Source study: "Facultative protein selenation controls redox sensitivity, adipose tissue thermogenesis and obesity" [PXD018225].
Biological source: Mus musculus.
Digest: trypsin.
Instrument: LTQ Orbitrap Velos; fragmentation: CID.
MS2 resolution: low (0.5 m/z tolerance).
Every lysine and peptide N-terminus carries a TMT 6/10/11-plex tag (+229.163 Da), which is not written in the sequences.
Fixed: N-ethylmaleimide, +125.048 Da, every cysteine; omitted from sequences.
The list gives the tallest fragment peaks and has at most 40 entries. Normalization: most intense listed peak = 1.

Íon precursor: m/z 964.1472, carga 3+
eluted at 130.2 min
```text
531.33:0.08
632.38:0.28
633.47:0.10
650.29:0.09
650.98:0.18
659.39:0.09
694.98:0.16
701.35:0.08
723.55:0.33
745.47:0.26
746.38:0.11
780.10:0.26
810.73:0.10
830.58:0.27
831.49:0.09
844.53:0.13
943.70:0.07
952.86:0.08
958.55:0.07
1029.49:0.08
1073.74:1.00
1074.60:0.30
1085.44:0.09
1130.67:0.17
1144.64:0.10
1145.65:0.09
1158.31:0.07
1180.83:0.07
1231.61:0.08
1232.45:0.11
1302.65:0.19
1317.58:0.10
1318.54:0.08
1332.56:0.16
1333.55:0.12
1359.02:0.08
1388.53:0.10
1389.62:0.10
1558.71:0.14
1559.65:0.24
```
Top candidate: LNEDMACSVAGITSDANVLTNELR - 99%
Modifications: only the fixed ones | Chemical formula: C117[13C]4H201N32[15N]O44S2 | Precursor error: +5.1 ppm | Intensity explained: 72% | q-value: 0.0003 | Protein: Proteasome subunit alpha type-4 (Psma4, Q9R1P0) | Protein's organism: Mus musculus | Precursor neutral mass: 2889.420 Da
Annotation: 531.33 is y4, 632.38 is y5, 633.47 is y5 isotope, 659.39 is b9^2+, 694.98 is b10^2+, 701.35 is b4, 723.55 is y13^2+, 745.47 is y6, 746.38 is y6 isotope, 780.10 is b12^2+, 830.58 is b13^2+, 844.53 is y7, 958.55 is y8, 1029.49 is y9, 1073.74 is b18^2+, 1144.64 is y10, 1145.65 is y10 isotope, 1180.83 is b20^2+, 1231.61 is y11, 1317.58 is b9, 1318.54 is b9 isotope, 1332.56 is y12, 1333.55 is y12 isotope, 1359.02 is b23^2+, 1388.53 is b10, 1389.62 is b10 isotope, 1558.71 is b12